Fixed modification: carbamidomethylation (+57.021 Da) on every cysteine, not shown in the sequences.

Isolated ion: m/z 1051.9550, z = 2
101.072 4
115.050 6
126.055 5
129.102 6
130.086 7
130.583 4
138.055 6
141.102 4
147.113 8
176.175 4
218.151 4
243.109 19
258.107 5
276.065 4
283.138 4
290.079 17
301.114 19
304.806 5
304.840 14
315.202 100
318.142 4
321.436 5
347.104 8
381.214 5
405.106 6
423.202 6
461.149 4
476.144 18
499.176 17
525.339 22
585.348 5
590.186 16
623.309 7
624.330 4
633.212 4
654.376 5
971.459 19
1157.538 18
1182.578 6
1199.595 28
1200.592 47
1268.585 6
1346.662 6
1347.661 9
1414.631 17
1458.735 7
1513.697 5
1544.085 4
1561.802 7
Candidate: (carb)-AADCEVEQWDSDEPIPAK (near certain, 99%)
Modifications: carbamylation on the N-terminus
Elemental formula: C88H131N23O35S
Calculated mass: 2101.8899 Da
Precursor error: +2.7 ppm
Matched intensity: 58%
Bond coverage: 12 of 17
Protein match: Glyoxylate reductase/hydroxypyruvate reductase (GRHPR, Q9UBQ7)
Residues: 26-43
Organism: Homo sapiens
Measured neutral mass: 2101.895 Da
Order taken from the database: A2-D3, E7-Q8, D10-D12, P14-I15
Marked peaks: y3 (315.202), y5 (525.339), b3 (301.114), y9 (971.459), int. ADCE (476.144), y10 (1157.538), int. CE (290.079), y12 (1414.631), b5 (590.186), y1 (147.113), int. ADC (347.104), y1-NH3 (130.086), y1-H2O (129.102), b1 (115.050), int. DCE (405.106), y11-NH3 (1268.585), y13 (1513.697), int. EQ (258.107), y6 (654.376), b4 (461.149), immonium Q (101.072), y2 (218.151), int. DC (276.065)

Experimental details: Species of origin: Homo sapiens. Experimental condition: material: liver tissue; method: LC-MS/MS, Q Exactive HF. The enzyme used for digestion was trypsin. For these spectra the fragmentation method was HCD.